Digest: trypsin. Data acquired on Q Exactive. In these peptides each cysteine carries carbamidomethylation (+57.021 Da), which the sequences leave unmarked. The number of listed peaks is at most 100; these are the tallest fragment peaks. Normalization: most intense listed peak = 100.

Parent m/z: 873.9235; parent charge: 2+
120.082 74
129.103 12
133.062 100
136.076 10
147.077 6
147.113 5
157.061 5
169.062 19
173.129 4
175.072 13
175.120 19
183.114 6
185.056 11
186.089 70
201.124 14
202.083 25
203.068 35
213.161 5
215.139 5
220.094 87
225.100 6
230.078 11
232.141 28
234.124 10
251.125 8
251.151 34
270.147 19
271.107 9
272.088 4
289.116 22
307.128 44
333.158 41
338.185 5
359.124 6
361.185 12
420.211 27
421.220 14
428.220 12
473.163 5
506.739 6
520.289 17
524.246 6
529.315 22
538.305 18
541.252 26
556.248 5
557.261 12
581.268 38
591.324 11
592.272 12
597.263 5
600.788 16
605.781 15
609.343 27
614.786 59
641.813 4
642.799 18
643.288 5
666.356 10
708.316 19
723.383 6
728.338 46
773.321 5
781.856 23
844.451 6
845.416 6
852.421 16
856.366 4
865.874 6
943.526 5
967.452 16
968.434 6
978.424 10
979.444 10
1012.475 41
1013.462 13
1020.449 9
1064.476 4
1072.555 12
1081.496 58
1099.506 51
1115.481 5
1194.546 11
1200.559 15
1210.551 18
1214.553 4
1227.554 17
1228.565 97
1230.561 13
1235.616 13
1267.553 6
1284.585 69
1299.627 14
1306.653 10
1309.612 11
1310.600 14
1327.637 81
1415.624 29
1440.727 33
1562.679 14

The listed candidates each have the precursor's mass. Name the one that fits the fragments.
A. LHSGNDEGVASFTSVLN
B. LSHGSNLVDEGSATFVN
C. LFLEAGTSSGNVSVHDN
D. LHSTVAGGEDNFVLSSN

Choice D (LHSTVAGGEDNFVLSSN).

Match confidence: 0.99
Explained peaks:
- 133.06: y1
- 1228.57: b12
- 220.09: y2
- 1327.64: b13
- 120.08: imm F
- 186.09: int. AGG
- 614.79: b12++
- 1081.50: b11
- 307.13: y3
- 203.07: y2-NH3
- 251.15: b2
- 1440.73: b14
- 420.21: y4
- 609.34: b6
- 541.25: b11++
- 202.08: y2-H2O
- 289.12: y3-H2O
- 538.31: b5
- 1210.55: b12-H2O
- 520.29: b5-H2O
- 967.45: b10
- 852.42: b9
- 605.78: b12-H2O++
- 201.12: int. TV
- 421.22: b4-H2O
- 1310.60: b13-NH3
- 175.07: int. SS
- 1309.61: b13-H2O
- 591.32: b6-H2O
- 230.08: int. DN
- 666.36: b7
- 225.10: int. HS
- 723.38: b8
- 147.08: int. SS-CO
- 183.11: int. TV-H2O
- 359.12: int. EDN
- 338.19: b3
- 213.16: int. VL
- 157.06: int. SS-H2O
- 1064.48: b11-NH3
- 173.13: int. TV-CO